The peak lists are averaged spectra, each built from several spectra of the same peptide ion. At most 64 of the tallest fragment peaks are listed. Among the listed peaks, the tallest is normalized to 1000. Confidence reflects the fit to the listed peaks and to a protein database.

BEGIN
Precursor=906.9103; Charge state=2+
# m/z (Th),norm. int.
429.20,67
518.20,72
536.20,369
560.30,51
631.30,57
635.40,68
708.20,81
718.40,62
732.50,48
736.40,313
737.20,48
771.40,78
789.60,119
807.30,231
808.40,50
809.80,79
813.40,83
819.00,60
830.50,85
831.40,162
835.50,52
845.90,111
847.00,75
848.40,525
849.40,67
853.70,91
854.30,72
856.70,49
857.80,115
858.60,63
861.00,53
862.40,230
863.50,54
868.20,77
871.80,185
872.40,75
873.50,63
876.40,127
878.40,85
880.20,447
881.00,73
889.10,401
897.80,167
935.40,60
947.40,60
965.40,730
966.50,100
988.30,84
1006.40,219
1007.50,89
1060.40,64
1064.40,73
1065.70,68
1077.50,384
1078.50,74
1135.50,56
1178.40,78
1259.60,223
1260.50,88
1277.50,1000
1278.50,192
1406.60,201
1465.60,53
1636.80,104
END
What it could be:
#1 EAFSNEAVSAATVETESA, confident
Formula: C75H117N19O33
Monoisotopic mass: 1811.8061 Da
Bonds covered: 11 of 17
Taxon: Schizosaccharomyces pombe
Residues the ladder does not order: E1-F3, S4-E6, T15-E16, S17-A18
Assigned peaks: y5-H2O+ = 518.20, y5+ = 536.20, y6+ = 635.40, y7-H2O+ = 718.40, y7+ = 736.40, y8+ = 807.30, y8+ isotope = 808.40, b8-NH3+ = 831.40, b8+ = 848.40, b8+ isotope = 849.40, y9+ = 878.40, p-H2O++ = 897.80, b9+ = 935.40, y10-H2O+ = 947.40, y10+ = 965.40, y10+ isotope = 966.50, b10+ = 1006.40, b10+ isotope = 1007.50, b11-NH3+ = 1060.40, y11+ = 1064.40, b11+ = 1077.50, b11+ isotope = 1078.50, y12+ = 1135.50, b12+ = 1178.40, b13-H2O+ = 1259.60, b13+ = 1277.50, b13+ isotope = 1278.50, b14+ = 1406.60, y15+ = 1465.60, b16+ = 1636.80

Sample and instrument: The sample under study is from Schizosaccharomyces pombe. Precursor fragmentation: CID. Fragment m/z values are accurate only to about 0.5.